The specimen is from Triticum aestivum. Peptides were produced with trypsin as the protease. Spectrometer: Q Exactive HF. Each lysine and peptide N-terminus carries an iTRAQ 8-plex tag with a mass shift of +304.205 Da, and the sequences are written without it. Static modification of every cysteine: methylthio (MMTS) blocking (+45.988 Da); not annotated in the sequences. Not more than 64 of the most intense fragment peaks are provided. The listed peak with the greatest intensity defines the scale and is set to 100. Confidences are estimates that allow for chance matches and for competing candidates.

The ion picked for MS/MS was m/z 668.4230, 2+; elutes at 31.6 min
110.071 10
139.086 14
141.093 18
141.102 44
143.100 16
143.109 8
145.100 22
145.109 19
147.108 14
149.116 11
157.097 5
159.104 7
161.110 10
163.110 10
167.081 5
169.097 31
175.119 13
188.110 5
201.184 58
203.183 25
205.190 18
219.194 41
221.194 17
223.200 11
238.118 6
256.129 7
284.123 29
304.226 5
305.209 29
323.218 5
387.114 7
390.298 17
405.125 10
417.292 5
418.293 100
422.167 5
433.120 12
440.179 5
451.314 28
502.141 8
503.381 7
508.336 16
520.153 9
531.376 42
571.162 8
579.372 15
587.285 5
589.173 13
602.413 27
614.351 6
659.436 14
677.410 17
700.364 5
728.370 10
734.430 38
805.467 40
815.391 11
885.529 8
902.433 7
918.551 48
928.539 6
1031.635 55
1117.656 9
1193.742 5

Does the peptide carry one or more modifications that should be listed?
The answer is no.

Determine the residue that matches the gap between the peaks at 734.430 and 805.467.
The gap amounts to 71.037; the matching residue is alanine (A) at residue mass 71.037.

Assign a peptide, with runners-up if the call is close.
IIAGPEK 99%

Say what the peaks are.
418.293 b1 | 918.551 y6 | 531.376 b2 | 805.467 y5 | 734.430 y4 | 305.209 tag ion | 284.123 internal GPE | 451.314 y1 | 602.413 b3 | 677.410 y3 | 390.298 a1 | 659.436 b4 | 885.529 b6 | 503.381 a2

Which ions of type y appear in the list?
y1, y3, y4, y5 and y6.